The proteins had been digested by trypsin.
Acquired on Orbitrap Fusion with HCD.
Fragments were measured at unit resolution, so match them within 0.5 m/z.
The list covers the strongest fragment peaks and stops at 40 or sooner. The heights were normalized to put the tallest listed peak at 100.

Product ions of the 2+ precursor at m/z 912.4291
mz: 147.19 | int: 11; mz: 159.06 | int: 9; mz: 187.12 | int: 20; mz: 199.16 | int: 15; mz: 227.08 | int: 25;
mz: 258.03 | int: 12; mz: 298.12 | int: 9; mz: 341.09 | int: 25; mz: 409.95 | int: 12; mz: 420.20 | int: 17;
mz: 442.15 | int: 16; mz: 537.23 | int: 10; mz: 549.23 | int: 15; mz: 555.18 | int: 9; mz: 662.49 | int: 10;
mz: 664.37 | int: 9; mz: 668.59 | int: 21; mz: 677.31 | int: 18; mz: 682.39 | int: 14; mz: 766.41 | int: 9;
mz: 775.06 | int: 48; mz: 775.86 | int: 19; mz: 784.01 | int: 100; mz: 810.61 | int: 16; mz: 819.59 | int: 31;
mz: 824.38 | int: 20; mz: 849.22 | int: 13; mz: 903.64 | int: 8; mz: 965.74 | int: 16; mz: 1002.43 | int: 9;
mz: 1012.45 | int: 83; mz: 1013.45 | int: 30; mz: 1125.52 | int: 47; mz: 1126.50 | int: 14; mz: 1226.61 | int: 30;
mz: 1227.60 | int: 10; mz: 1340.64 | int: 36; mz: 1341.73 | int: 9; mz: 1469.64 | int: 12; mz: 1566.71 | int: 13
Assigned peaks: [(147.19, "y1"), (159.06, "a2"), (187.12, "b2"), (258.03, "b3"), (420.20, "y3"), (549.23, "y4"), (677.31, "y5"), (682.39, "b7-NH3"), (775.06, "y13-H2O++"), (784.01, "y13++"), (810.61, "y14-H2O++"), (819.59, "y14++"), (824.38, "y6"), (903.64, "prec-H2O++"), (1012.45, "y8"), (1013.45, "y8 isotope"), (1125.52, "y9"), (1126.50, "y9 isotope"), (1226.61, "y10"), (1227.60, "y10 isotope"), (1340.64, "y11"), (1341.73, "y11 isotope"), (1469.64, "y12"), (1566.71, "y13")]
Possible identities: {"GEAPENTLTSFQEC[Carbamidomethyl]LK": "99%"}
Molecular formula: C77H122N20O29S | Calculated monoisotopic mass: 1822.8407 Da | Mass error: +1.6 ppm | Precursor neutral mass: 1822.844 Da | Order taken from the database: G1-E2, T9-S10, C14-L15